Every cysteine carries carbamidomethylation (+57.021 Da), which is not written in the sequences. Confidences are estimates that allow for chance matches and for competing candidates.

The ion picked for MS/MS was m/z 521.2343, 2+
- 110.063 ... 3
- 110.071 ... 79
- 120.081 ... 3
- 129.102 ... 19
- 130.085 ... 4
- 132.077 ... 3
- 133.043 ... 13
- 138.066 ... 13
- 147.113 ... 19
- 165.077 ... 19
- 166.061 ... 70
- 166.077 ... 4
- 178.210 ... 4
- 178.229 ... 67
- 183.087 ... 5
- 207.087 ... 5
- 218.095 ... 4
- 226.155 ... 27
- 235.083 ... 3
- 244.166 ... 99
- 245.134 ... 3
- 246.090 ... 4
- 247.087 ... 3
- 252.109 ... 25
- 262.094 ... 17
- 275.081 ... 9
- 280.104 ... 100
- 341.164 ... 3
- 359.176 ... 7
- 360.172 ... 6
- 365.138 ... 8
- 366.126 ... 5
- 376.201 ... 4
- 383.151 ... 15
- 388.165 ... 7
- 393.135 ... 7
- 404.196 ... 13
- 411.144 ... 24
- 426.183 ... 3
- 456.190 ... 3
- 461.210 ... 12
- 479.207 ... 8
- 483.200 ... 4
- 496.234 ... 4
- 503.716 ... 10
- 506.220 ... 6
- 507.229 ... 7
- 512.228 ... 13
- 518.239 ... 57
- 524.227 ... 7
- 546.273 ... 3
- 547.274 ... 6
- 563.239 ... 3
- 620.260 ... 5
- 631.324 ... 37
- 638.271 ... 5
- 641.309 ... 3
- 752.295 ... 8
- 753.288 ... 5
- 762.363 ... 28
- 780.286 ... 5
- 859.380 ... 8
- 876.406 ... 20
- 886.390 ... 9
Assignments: 147.113 [y1]; 244.166 [y2]; 404.196 [y3]; 518.239 [y5]; 631.324 [y6]; 762.363 [y7]; 876.406 [y8]; 166.061 [b1]; 280.104 [b2]; 411.144 [b3]; 524.227 [b4]; 638.271 [b6]; 129.102 [y1-18]; 130.085 [y1-17]; 226.155 [y2-18]; 859.380 [y8-17]; 262.094 [b2-18]; 393.135 [b3-18]; 506.220 [b4-18]; 563.239 [b5-18]; 620.260 [b6-18]; 780.286 [b7-18]; 138.066 [a1]; 252.109 [a2]; 383.151 [a3]; 496.234 [a4]; 512.228 [prec-18^2]; 218.095 [NM-28 internal]; 245.134 [ML internal]; 246.090 [NM internal]; 275.081 [GGC internal]; 359.176 [NML internal]; 388.165 [LGGC internal]; 110.071 [immonium H]; 133.043 [immonium C(cam)]
Candidates:
- (fo)-HNMLGGCPK (probable)
PTMs: formylation on the N-terminus | Error: +0.8 ppm | Backbone bonds with an ion: 7 of 8 | Organism: Schistosoma japonicum

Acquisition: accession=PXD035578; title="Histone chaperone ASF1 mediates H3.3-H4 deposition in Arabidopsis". Sample species: Arabidopsis thaliana. The study asks whether the Arabidopsis histone chaperone ASF1 works with the HIRA (H3.3) or CAF-1 (H3.1) deposition pathway. Immunoprecipitation-mass spectrometry of tagged ASF1A and ASF1B from inflorescences identified interacting proteins, alongside genetic, chromatin and transcriptomic analyses of asf1 mutants. Sample conditions: strain: Col-0; method: IP-MS, 140 min gradient, Orbitrap. Enzymatic digestion was performed using trypsin. Dissociation method: HCD.